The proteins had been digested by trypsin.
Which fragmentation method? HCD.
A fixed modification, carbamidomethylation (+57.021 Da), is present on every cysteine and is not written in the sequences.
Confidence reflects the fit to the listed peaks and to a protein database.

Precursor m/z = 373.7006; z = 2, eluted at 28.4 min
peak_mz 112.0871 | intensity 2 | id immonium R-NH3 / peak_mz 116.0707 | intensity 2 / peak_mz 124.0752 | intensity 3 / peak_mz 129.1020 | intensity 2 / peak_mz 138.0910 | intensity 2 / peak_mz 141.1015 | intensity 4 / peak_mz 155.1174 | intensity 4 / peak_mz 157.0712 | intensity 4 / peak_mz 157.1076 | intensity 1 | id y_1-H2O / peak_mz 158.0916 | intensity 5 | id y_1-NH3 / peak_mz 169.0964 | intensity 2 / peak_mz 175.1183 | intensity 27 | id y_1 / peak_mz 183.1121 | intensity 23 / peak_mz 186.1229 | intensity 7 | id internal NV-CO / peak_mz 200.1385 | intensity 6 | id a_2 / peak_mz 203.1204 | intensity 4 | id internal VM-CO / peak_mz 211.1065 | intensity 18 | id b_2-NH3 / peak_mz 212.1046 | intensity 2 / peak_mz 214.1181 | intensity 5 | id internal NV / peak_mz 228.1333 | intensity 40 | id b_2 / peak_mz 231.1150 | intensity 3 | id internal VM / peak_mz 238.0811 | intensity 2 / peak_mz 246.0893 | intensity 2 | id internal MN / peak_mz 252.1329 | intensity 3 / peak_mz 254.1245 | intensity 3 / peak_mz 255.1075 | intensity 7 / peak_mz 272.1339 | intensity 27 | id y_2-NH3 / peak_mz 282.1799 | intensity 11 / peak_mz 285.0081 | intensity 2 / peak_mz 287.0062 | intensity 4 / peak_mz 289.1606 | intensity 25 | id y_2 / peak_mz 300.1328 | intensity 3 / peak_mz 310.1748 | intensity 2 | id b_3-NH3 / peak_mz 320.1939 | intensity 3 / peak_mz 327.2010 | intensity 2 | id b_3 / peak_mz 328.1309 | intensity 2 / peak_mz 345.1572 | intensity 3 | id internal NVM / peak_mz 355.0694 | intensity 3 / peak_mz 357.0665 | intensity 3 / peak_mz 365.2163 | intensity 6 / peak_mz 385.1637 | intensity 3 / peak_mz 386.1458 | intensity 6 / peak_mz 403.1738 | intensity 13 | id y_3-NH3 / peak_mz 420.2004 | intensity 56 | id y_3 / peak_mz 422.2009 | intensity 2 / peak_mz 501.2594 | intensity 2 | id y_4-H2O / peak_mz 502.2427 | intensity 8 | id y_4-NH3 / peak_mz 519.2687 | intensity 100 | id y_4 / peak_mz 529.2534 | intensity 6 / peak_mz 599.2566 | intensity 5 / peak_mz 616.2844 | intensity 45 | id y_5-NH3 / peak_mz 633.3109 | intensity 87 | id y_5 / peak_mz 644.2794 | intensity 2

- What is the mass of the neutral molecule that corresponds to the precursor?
  Take the m/z, subtract 1.00728, multiply what remains by 2, and you get 745.387 Da.

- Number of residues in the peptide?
  Number of residues: 6.

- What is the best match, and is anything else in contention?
  INVMNR, confident, 99%

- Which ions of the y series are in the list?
  y1, y2, y3, y4 and y5.

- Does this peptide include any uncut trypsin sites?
  No missed cleavages.

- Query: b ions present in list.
  b2 and b3.

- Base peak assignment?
  The ion at m/z 519.2687 is y_4, corresponding to the last 4 residues (VMNR), charge 1+.